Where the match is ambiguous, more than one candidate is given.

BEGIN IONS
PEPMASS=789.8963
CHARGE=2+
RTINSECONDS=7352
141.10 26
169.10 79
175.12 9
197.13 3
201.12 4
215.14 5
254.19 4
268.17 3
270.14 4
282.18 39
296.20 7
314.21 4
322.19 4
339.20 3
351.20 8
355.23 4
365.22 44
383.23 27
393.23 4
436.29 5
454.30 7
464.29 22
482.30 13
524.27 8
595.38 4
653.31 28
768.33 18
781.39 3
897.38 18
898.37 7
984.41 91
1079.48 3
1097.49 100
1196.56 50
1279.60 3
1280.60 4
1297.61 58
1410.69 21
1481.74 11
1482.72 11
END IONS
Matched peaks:
mz,ion
175.12,y1+
322.19,y2+
393.23,y3+
524.27,y4+
653.31,y5+
768.33,y6+
897.38,y7+
984.41,y8+
1097.49,y9+
1196.56,y10+
1297.61,y11+
1410.69,y12+
1481.74,y13+
169.10,b2+
282.18,b3+
383.23,b4+
482.30,b5+
595.38,b6+
1079.48,y9-H2O+
1279.60,y11-H2O+
365.22,b4-H2O+
464.29,b5-H2O+
141.10,a2+
254.19,a3+
355.23,a4+
454.30,a5+
781.39,prec-NH3++
197.13,LT-H2O internal
201.12,TV internal
215.14,LT internal
296.20,LTV-H2O internal
314.21,LTV internal
1280.60,y11-H2O+ isotope
Possible identities: {"PALTVLSEDEMAFR": "firm"}
Molecular formula: C69H111N17O23S
Theoretical neutral mass: 1577.7759 Da
Error: +1.3 ppm
Matched intensity: 95%
Backbone bonds with an ion: 13 of 13
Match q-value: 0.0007
Source protein: Short/branched chain specific acyl-CoA dehydrogenase, mitochondrial (Bd1973, Q6MLN4)
Protein positions: 9-22
Neutral mass: 1577.778 Da
Order not fixed by the main ion series: none

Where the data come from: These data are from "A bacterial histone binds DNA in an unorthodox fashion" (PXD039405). Recorded for this sample: organism: Bdellovibrio bacteriovorus; material: cells; extract: whole cell extract; method: Q Exactive, HCD, 120 min gradient. Protease used: trypsin. Method used for fragmentation: HCD.